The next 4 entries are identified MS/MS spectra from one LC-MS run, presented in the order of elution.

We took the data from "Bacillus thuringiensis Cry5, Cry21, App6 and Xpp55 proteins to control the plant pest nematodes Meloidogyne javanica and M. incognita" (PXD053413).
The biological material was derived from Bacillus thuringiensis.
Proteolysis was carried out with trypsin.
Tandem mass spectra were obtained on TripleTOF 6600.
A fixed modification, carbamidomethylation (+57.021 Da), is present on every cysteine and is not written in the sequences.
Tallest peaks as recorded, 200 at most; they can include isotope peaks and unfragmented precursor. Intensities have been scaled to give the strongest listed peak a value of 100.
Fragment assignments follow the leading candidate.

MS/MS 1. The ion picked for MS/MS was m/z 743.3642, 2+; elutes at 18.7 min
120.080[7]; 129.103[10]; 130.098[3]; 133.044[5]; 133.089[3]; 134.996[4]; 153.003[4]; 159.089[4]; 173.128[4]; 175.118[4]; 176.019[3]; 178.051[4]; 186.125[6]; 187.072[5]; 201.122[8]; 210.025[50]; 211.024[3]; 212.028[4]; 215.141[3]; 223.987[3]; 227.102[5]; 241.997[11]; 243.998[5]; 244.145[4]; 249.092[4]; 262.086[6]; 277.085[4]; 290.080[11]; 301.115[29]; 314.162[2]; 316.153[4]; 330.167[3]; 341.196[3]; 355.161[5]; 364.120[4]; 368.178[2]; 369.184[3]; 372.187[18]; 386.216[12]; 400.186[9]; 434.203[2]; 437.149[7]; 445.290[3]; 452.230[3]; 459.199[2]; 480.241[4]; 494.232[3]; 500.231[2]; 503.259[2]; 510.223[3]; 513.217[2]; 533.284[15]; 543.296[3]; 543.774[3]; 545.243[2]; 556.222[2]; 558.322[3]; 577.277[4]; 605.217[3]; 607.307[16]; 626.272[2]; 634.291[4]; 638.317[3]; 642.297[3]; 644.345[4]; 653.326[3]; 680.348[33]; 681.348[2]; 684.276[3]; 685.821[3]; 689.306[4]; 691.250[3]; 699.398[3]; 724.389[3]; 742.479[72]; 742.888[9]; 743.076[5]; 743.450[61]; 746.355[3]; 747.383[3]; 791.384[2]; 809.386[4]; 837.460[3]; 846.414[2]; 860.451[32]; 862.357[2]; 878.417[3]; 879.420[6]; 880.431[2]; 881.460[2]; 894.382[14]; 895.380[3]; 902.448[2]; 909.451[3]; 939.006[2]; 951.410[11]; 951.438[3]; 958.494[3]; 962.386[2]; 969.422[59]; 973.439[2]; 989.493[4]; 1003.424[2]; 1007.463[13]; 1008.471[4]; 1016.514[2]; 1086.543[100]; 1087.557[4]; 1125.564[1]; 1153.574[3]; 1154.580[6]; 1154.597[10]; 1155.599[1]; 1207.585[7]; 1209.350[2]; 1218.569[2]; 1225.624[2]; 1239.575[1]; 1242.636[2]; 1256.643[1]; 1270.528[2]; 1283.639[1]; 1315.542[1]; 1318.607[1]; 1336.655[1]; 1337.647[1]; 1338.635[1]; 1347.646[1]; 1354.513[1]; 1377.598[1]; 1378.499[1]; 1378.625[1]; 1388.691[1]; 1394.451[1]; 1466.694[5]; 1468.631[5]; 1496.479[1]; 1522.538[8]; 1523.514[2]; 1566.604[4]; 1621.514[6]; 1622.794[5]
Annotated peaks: 607.31 y5, 860.45 y8 +PGV, 989.49 y9 +E, 1086.54 y10 +P, 543.77 y10++, 187.07 b2 +GE, 301.12 b3 +N, 400.19 b4 +V, 626.27 b6 +PE, 879.42 b9 +PGV, 129.10 y1-H2O, 372.19 a4, 480.24 int(PEPGV), 120.08 immonium F, 880.43 b9 13C
Shortlist: {"GENVPEPGVPESFK": "probable, 90%"}

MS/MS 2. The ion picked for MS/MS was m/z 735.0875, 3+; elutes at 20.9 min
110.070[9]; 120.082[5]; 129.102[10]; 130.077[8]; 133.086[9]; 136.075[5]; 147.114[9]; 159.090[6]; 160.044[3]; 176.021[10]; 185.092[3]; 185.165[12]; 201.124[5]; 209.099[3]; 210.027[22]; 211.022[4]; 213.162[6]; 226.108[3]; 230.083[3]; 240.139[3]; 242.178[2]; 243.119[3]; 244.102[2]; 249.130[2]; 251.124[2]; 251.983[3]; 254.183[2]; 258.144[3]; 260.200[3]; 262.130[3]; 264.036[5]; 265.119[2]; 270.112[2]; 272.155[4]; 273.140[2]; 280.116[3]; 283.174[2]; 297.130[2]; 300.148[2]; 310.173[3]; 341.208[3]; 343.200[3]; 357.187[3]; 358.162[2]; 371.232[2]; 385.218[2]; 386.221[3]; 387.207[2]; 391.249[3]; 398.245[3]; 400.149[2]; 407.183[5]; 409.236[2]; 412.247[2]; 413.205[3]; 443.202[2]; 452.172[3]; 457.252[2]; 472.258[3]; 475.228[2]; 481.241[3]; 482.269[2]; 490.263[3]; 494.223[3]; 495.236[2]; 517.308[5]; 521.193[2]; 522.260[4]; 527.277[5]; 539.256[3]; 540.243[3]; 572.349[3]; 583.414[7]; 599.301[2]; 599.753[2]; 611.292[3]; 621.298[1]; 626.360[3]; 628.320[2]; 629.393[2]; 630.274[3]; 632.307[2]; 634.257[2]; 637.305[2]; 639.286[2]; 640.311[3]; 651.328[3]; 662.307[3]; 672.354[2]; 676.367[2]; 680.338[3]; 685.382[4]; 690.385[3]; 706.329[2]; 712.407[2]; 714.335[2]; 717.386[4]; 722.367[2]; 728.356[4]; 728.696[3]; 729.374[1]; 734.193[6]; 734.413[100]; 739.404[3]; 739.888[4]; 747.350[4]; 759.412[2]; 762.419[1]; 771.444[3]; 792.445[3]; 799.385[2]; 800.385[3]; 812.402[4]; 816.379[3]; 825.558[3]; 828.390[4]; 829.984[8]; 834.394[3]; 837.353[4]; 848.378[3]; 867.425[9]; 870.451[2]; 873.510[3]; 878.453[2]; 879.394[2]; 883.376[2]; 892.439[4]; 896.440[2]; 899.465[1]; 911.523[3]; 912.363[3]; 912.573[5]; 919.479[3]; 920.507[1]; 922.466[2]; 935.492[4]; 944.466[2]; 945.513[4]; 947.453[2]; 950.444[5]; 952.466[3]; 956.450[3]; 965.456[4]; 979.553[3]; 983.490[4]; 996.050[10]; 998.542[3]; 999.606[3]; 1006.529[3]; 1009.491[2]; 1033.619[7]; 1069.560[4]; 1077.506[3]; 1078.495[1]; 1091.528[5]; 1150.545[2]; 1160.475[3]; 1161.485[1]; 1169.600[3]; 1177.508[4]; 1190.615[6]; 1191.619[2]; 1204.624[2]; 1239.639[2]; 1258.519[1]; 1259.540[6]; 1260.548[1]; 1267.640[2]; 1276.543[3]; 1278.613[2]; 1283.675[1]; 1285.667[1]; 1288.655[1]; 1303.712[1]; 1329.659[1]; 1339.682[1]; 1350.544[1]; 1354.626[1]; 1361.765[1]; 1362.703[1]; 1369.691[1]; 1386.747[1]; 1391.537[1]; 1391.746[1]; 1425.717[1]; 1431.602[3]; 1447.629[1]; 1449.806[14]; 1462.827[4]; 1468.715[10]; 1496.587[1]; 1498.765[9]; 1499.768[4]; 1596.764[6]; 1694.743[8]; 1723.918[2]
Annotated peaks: 147.11 y1 +K, 629.39 y7, 1033.62 y11, 517.31 y11++, 1361.77 y14 +TQV, 1462.83 y15 +T, 829.98 y17++ +PV, 873.51 y18++ +S, 945.51 y20++ +GS, 996.05 y21++ +T, 213.16 b2 +IV, 371.23 b4 +TG, 129.10 y1-H2O, 258.14 y3-NH3, 527.28 b6-H2O, 1386.75 b14-H2O, 185.17 a2, 110.07 immonium H
Shortlist: {"IVTGSSPVTTQVPHAVGIALAGK": "probable, 90%"}

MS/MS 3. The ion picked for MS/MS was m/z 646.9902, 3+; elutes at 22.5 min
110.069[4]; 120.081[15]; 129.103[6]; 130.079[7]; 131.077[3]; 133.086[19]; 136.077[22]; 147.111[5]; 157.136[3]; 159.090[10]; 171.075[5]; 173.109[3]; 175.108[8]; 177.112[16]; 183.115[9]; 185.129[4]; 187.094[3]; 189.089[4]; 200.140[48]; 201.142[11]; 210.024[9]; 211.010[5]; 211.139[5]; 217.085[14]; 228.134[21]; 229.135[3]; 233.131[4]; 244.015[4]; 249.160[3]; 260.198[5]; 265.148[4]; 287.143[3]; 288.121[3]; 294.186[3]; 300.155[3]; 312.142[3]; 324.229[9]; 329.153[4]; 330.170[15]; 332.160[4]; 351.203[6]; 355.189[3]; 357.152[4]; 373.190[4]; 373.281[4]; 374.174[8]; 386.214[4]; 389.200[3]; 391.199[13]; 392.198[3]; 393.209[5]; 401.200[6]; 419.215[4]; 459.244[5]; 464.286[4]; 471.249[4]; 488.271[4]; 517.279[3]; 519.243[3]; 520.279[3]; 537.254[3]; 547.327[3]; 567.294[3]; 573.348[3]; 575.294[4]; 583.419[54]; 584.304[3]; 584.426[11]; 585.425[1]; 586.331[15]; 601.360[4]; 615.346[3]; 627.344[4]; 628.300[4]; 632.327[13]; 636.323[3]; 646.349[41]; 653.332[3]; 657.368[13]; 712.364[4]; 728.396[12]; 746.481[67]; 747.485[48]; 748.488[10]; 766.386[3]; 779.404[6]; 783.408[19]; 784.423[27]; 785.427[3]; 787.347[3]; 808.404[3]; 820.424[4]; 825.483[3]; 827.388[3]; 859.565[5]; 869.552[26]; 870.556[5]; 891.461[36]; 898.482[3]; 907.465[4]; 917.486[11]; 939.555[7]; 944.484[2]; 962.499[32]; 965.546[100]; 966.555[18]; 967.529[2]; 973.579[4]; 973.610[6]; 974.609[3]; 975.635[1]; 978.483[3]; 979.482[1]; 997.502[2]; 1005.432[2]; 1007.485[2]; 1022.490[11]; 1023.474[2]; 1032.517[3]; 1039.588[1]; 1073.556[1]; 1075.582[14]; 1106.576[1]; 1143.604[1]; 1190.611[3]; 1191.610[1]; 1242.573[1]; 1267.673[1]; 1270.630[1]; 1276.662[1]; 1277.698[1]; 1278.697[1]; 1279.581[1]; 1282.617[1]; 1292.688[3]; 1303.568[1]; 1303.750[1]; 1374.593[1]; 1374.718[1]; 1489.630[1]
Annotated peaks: 386.21 y3 +NPR, 586.33 y5 +SL, 657.37 y6 +A, 820.42 y7 +Y, 917.49 y8 +P, 459.24 y8++, 1032.52 y9 +D, 519.24 b4, 632.33 b5 +I, 779.40 b6 +F, 907.47 b7 +Q, 1022.49 b8 +D, 1282.62 b10 +PY, 120.08 immonium F, 136.08 immonium Y
Shortlist: {"KMQMIFQDPYASLNPR": "probable, 90%"}

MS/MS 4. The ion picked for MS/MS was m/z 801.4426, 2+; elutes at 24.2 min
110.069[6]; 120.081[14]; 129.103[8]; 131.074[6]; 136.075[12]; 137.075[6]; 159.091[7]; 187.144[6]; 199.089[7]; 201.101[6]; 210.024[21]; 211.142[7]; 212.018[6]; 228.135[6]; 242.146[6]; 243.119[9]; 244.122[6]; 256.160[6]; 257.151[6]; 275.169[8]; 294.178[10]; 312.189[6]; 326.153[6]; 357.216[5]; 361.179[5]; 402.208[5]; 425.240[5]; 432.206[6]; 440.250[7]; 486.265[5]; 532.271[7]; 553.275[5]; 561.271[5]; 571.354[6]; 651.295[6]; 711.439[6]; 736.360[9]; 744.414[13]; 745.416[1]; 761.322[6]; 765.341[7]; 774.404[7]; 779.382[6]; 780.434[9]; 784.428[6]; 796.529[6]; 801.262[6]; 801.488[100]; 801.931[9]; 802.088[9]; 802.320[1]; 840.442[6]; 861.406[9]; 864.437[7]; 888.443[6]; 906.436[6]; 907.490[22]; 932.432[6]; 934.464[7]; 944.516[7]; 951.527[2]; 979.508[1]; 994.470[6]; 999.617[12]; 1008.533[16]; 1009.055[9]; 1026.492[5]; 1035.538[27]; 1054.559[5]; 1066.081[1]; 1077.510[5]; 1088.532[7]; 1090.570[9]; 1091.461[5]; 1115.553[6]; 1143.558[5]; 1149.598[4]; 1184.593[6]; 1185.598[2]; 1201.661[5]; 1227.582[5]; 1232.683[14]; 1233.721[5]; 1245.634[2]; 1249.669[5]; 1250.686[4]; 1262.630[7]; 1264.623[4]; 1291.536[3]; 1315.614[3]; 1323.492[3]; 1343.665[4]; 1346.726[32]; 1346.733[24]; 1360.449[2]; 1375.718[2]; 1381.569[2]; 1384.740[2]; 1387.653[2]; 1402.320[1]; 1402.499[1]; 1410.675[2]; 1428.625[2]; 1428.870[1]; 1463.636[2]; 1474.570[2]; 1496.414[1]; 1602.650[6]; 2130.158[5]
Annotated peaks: 275.17 y3 +GAK, 532.27 y5 +EQ, 744.41 y7 +LV, 907.49 y8 +Y, 1035.54 y9 +Q, 1249.67 y11 +TI, 1346.73 y12 +P, 256.16 b3 +AAL, 1384.74 b13, 129.10 y1-H2O, 840.44 b8-H2O, 136.08 immonium Y, 745.42 y7 13C
Shortlist: {"AALPTIQYLVEQGAK": "probable, 90%"}